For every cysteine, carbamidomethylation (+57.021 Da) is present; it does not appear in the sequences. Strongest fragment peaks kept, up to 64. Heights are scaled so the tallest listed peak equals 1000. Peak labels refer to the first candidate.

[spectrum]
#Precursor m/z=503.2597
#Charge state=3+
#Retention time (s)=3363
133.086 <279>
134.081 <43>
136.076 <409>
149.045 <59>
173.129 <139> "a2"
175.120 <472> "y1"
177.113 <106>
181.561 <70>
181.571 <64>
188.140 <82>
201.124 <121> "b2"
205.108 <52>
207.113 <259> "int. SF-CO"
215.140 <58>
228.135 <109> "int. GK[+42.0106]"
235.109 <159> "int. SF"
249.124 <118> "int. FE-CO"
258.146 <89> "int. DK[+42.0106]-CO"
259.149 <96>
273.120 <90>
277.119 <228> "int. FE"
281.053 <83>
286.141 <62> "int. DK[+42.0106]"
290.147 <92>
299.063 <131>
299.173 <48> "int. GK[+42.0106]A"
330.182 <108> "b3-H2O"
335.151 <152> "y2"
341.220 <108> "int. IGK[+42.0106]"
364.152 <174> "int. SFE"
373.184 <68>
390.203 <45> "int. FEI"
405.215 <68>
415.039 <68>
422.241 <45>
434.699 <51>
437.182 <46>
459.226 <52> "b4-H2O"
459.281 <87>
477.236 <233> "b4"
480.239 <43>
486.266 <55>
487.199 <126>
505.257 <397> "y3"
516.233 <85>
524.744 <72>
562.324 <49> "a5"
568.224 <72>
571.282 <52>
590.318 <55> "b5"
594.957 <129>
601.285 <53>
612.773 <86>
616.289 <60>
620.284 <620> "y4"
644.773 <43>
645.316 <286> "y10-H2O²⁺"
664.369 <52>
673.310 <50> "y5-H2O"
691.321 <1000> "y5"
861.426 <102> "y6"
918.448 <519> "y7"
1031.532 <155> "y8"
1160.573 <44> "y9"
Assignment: LSFEIGK[+42.0106]ADK[+42.0106]CR
How sure: 90%
Alternatives: none
Modified residues: acetylation on K7 and acetylation on K10 | Chemical formula: C65H106N18O21S | Precursor mass error: +4.8 ppm | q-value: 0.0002 | Source protein: Protein GVP36 (GVP36, P40531) | Observed mass: 1506.757 Da | Order not fixed by the main ion series: L1-S2

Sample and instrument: Organism(s): Saccharomyces cerevisiae. The study measures how much alanine is wrongly incorporated into yeast proteins when cells express one of 57 alanine tRNAs with altered anticodons. Each strain carries a single-copy plasmid with one tRNA variant under doxycycline induction, and the proteome is analysed by LC-MS/MS to detect substitutions of the codon-specified amino acid by alanine. Sample details: material: cells; medium: medium lacking leucine and uracil. Digest: trypsin. The peptide ions were fragmented by HCD; the mass spectrometer was Orbitrap Eclipse.